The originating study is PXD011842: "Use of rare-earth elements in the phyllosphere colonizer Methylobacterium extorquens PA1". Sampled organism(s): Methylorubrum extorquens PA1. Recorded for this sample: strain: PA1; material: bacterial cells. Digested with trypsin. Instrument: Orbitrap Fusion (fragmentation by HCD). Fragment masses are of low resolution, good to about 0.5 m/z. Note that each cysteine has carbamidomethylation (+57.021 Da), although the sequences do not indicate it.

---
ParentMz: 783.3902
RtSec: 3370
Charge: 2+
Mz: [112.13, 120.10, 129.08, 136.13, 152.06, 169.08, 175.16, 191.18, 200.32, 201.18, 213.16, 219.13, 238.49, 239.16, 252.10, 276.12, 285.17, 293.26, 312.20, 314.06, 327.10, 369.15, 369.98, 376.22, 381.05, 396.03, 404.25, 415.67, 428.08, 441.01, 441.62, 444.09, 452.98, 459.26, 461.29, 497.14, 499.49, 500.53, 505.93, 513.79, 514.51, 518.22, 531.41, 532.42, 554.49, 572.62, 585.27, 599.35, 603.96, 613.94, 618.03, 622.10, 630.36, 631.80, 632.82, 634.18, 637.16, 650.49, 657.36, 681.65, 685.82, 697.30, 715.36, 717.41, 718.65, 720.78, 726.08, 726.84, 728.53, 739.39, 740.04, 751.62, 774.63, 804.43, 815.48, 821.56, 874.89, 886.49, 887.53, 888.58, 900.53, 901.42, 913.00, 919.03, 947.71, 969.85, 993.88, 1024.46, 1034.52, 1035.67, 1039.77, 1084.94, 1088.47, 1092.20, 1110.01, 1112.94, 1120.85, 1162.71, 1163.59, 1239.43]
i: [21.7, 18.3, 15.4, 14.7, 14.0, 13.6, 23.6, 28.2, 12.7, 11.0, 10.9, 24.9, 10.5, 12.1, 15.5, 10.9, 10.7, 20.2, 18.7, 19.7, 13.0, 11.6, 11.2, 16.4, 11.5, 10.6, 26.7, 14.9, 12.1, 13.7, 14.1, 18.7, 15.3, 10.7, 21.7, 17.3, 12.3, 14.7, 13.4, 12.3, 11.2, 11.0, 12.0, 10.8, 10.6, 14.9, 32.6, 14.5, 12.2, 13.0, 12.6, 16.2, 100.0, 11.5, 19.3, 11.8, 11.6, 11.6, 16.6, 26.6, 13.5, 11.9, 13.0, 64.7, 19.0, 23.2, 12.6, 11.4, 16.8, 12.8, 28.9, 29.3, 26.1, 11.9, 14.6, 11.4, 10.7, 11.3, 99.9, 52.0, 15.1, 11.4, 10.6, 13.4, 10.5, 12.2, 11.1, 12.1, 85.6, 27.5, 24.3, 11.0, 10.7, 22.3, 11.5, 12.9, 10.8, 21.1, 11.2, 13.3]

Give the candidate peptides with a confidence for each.
1. AFGQQFGLSPEQTR [99%]

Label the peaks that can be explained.
- y5, 630.36
- y8, 887.53
- y9, 1034.52
- y6, 717.41
- y8 isotope, 888.58
- a2, 191.18
- y9 isotope, 1035.67
- b4 or y3, 404.25
- prec-H2O++, 774.63
- b2, 219.13
- y1, 175.16
- y10 or b11, 1162.71
- imm. F, 120.10
- a4, 376.22
- y2 or b3, 276.12